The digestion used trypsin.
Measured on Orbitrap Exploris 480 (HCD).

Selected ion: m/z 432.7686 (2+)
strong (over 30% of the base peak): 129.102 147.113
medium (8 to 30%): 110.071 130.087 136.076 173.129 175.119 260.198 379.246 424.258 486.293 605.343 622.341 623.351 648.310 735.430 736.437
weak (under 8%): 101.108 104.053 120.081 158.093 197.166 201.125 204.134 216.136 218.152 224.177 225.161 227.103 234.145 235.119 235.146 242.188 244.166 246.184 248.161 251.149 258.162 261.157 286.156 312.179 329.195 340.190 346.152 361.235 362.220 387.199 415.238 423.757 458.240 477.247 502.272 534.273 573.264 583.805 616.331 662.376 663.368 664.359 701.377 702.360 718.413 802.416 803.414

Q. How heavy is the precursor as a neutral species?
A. The calculation (m/z − 1.00728) × 2 returns 863.523 Da.

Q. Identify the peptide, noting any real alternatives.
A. KIHPELK, firm

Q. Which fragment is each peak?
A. [(101.11, "a1"), (110.07, "immonium H"), (129.10, "y1-18"), (130.09, "y1-17"), (147.11, "y1"), (224.18, "b2-18"), (225.16, "b2-17"), (242.19, "b2"), (260.20, "y2"), (312.18, "y5(2+)"), (340.19, "int. PEL"), (361.24, "b3-18"), (362.22, "b3-17"), (379.25, "b3"), (424.26, "precursor-17(2+)"), (477.25, "int. IHPE"), (486.29, "y4"), (605.34, "b5"), (623.35, "y5"), (736.44, "y6")]

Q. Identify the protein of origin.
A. DEAD/DEAH box helicase domain protein (Celly_2930, F0RC83, Cellulophaga lytica), residues 5 to 11.

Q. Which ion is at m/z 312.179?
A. The m/z 312.179 peak is y5(2+), meaning the last 5 residues (HPELK), charge 2+.

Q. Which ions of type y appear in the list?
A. y1, y2, y4, y5 and y6.

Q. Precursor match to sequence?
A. The m/z calculates to 432.7687, so the error is -0.3 ppm.